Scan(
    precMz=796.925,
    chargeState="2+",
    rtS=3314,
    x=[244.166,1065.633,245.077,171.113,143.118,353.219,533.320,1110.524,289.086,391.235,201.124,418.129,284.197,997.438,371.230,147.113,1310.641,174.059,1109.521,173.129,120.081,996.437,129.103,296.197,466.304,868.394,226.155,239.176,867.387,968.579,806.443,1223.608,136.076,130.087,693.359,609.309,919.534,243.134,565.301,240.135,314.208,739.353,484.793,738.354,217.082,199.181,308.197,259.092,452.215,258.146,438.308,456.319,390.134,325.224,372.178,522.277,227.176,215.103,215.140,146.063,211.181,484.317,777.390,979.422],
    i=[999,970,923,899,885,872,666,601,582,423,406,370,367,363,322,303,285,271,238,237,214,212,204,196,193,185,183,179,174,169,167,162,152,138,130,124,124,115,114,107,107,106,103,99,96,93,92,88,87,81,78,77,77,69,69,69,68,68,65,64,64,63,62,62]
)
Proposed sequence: GILSILEEESMFPK (confident)
Calculated monoisotopic mass: 1591.8167 Da; Intensity explained: 54%; Bonds covered: 12 of 13; Neutral mass: 1591.835 Da; Cleavage: one end was not made by the enzyme; Residues the ladder does not order: G1-I2
Annotated peaks: {"120.081": "imm F", "129.103": "y1-H2O", "130.087": "y1-NH3", "143.118": "a2", "147.113": "y1", "171.113": "b2", "173.129": "int LS-CO", "199.181": "int IL-CO", "201.124": "int LS", "215.140": "int LE-CO", "217.082": "int ES", "226.155": "y2-H2O", "227.176": "int IL", "243.134": "int LE", "244.166": "y2", "259.092": "int EE", "284.197": "b3", "296.197": "int ILS-H2O", "314.208": "int ILS", "353.219": "b4-H2O", "371.230": "b4", "372.178": "int LEE", "391.235": "y3", "456.319": "a5", "466.304": "b5-H2O", "484.317": "b5", "522.277": "y4", "609.309": "y5", "738.354": "y6", "867.387": "y7", "868.394": "y7 13C", "996.437": "y8", "1109.521": "y9"}

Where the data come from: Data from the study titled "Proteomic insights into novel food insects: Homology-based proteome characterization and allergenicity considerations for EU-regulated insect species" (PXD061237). Conditions of this sample: material: dried whole insect powder. Digested with trypsin. Spectrometer: Q Exactive HF.